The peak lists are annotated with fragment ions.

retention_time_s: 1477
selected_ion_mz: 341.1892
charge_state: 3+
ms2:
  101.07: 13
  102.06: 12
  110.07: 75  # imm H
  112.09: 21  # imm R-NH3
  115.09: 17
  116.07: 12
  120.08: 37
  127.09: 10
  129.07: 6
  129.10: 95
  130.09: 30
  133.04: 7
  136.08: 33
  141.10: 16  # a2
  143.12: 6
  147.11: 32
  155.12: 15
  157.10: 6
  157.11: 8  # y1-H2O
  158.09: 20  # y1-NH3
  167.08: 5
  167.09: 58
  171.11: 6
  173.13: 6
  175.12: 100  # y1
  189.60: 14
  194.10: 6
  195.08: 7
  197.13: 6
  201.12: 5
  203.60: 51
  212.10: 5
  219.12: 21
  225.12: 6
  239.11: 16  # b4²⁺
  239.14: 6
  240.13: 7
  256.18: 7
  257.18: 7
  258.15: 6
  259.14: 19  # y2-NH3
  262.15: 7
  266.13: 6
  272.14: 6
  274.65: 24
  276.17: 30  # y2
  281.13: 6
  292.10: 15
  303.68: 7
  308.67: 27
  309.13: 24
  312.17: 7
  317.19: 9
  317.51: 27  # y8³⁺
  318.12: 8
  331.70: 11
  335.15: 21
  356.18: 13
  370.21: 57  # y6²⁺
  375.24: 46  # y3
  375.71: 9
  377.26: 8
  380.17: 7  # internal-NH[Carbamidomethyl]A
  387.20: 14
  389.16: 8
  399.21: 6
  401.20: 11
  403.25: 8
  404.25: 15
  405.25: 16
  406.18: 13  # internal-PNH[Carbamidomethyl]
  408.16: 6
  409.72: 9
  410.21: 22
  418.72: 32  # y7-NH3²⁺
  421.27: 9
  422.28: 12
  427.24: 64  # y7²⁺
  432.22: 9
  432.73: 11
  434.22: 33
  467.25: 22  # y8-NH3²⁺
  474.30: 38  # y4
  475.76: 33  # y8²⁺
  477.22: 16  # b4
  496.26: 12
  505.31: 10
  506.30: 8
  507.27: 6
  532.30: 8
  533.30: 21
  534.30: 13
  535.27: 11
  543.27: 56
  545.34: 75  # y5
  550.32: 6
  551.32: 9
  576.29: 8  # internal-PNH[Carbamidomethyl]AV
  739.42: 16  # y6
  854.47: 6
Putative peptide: APNH[Carbamidomethyl]AVVTR
Probability correct: 0.90
PTMs: carbamidomethylation on H4 | Formula: C43H72N16O13 | Calculated mass: 1020.5465 Da | Error: -0.7 ppm | Share of listed intensity explained: 40% | Backbone bonds with an ion: 8 of 8 | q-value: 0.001 | Precursor neutral mass: 1020.546 Da | Order taken from the database: none

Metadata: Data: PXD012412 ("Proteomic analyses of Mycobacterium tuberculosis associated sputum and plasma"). The study's record names Mycobacterium tuberculosis and Homo sapiens. Recorded for this sample: extract: FASP tryptic digest. Enzymatic digestion was performed using trypsin. The fragmentation method was HCD, and the measurements were made on Q Exactive.